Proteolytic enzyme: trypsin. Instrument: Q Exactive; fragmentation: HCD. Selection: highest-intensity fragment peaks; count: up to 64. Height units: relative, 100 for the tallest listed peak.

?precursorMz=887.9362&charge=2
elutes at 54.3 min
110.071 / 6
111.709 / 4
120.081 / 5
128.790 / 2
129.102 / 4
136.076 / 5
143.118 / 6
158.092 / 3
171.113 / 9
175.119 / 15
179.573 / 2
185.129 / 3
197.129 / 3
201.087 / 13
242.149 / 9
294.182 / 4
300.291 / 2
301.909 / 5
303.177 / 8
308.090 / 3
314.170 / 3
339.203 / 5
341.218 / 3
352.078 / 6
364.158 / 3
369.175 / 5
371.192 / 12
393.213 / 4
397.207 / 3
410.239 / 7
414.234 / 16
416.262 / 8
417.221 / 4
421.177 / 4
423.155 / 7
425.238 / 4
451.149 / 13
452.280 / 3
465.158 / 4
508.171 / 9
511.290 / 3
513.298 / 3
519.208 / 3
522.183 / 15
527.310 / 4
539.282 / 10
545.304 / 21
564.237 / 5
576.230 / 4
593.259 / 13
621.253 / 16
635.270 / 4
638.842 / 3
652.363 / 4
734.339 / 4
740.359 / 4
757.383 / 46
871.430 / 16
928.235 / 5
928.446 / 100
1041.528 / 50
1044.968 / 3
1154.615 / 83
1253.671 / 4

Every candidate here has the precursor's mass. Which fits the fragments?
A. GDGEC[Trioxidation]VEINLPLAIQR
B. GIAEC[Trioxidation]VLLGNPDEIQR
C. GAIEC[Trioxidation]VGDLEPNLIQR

B, that is, GIAEC[Trioxidation]VLLGNPDEIQR.

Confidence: 90%
Peak assignments: 143.118 is a2+; 158.092 is y1-NH3+; 171.113 is b2+; 175.119 is y1+; 185.129 is internal IA; 201.087 is internal AE; 242.149 is b3+; 303.177 is y2+; 314.170 is internal IAE; 352.078 is internal AEC[Trioxidation]; 371.192 is b4+; 416.262 is y3+; 451.149 is internal AEC[Trioxidation]V; 522.183 is b5+; 545.304 is y4+; 593.259 is a6+; 621.253 is b6+; 734.339 is b7+; 740.359 is y6-NH3+; 757.383 is y6+; 871.430 is y7+; 928.446 is y8+; 1041.528 is y9+; 1154.615 is y10+; 1253.671 is y11+